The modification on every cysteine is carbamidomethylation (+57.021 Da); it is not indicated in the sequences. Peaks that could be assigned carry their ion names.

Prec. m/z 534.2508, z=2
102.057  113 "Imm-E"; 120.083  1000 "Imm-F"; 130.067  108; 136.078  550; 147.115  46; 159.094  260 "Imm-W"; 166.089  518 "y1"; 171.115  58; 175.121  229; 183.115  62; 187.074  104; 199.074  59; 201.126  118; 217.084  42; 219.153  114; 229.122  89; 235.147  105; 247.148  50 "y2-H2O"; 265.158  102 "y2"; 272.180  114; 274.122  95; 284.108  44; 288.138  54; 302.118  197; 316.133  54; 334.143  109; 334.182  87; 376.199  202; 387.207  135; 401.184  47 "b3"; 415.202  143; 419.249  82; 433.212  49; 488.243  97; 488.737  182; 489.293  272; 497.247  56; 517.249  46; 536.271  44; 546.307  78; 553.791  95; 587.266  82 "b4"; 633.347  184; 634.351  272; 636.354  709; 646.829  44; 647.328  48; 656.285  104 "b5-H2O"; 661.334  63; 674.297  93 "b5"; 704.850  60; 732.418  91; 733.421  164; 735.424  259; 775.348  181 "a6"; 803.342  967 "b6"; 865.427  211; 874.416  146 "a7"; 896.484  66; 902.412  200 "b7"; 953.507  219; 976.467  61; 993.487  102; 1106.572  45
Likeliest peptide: RDEWSEVF (high, 99%)
Modified residues: none
Molecular formula: C48H66N12O16
Monoisotopic mass: 1066.4720 Da
Mass error: +14.1 ppm
Backbone bonds with an ion: 5 of 7
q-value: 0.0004
Neutral mass: 1066.487 Da
Probable second peptide in the scan: LGYVVDMIR [z=2] - b2 (171.12), y1 (175.12), b3 (334.18), y3 (419.25), y5 (633.35), y6 (732.42)

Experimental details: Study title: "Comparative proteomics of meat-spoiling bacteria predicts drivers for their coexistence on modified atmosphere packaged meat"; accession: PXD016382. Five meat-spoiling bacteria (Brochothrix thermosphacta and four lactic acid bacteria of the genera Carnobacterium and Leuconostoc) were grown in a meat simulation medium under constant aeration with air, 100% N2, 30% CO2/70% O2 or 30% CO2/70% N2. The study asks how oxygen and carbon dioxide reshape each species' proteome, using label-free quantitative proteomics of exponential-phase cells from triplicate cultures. Sample conditions: material: bacterial cells; medium: meat simulation medium; time: exponential growth phase. Cleavage enzyme: trypsin. The fragmentation method was HCD, and the measurements were made on Q Exactive HF-X.